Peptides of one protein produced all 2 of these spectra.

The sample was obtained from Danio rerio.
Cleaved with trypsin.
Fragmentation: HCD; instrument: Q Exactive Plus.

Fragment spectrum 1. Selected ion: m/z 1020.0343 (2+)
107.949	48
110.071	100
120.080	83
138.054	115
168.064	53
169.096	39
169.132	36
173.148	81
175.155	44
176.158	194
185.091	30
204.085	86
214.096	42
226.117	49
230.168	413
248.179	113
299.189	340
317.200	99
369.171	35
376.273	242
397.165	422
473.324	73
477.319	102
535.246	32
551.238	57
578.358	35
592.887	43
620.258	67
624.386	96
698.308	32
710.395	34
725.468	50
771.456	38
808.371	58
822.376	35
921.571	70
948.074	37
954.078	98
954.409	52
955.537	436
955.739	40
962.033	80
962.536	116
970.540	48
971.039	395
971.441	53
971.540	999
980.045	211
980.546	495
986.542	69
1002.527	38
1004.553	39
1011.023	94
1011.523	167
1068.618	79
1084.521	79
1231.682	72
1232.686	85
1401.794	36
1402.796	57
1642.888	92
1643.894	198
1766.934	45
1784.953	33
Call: [TMT6plex]-S[Phospho]PGSGIYLPSFFTK[TMT6plex]
Match probability: 0.99
Peak annotations: 120.080 is imm. F | 230.168 is tag ion | 369.171 is a1 | 376.273 is y1 | 397.165 is b1 | 477.319 is y2 | 551.238 is b3 | 620.258 is b4-H2O | 624.386 is y3 | 710.395 is b6-H3PO4 | 771.456 is y4 | 808.371 is b6 | 955.537 is y6 | 971.039 is parent-H3PO4 2+ | 971.441 is b7 | 986.542 is b8-H3PO4 | 1011.023 is parent-H2O 2+ | 1011.523 is parent-NH3 2+ | 1068.618 is y7 | 1084.521 is b8 | 1231.682 is y8 | 1232.686 is y8 13C | 1401.794 is y10 | 1402.796 is y10 13C | 1642.888 is y13

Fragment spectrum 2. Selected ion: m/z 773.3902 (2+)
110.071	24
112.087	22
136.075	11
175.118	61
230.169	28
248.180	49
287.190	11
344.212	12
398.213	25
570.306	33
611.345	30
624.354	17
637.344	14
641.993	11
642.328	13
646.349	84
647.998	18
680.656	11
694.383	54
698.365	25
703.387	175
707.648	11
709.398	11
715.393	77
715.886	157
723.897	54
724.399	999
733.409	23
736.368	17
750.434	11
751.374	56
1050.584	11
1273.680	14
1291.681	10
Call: [TMT6plex]-GGPEQPVRPGS[Phospho]R
Match probability: 0.99
Peak annotations: 112.087 is imm. R-NH3 | 175.118 is y1 | 230.169 is tag ion | 287.190 is b1 | 344.212 is b2 | 398.213 is y4-H3PO4 | 570.306 is b4 | 637.344 is b11-H3PO4 2+ | 698.365 is b5 | 724.399 is parent-H3PO4 2+ | 750.434 is y7-H3PO4 | 1050.584 is b8 | 1273.680 is b11-H3PO4

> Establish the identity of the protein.
Nuclear receptor corepressor 1 isoform X1 (ncor1, A0A8M3B2M9).